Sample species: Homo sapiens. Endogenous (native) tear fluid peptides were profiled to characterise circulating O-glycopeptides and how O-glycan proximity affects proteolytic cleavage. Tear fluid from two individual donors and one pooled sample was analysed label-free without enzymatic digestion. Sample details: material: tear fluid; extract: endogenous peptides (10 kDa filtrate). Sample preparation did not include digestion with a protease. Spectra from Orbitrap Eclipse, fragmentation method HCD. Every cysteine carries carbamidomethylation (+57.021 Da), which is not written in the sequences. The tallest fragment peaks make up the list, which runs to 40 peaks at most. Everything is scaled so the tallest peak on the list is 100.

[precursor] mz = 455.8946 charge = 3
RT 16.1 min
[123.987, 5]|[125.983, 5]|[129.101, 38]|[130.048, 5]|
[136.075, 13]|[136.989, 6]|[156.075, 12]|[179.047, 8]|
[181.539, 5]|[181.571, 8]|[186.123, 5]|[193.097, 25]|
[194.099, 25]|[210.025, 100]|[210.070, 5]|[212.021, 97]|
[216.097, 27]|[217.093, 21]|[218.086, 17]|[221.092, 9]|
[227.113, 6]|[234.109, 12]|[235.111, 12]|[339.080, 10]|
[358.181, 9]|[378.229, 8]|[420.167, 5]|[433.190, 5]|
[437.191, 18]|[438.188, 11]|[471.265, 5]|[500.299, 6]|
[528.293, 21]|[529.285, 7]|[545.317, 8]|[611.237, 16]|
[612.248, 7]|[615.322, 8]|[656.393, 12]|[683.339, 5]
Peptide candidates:
  SRNLGKVGSKCC (prob. 0.99)
Modified residues: only the fixed ones; Elemental formula: C53H96N20O18S2; Bonds covered: 7 of 11; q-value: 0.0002; From protein: Albumin (ALB, P02768); Residues: 451-462; Neutral mass: 1364.662 Da; Stretches of unproven order: S1-N3, G8-K10
Fragment ions: y1 = 179.05, b2-NH3 = 227.11, y2 = 339.08, b3 = 358.18, b7++ = 378.23, b4 = 471.27, b5 = 528.29, y5 = 611.24, b6 = 656.39, p++ = 683.34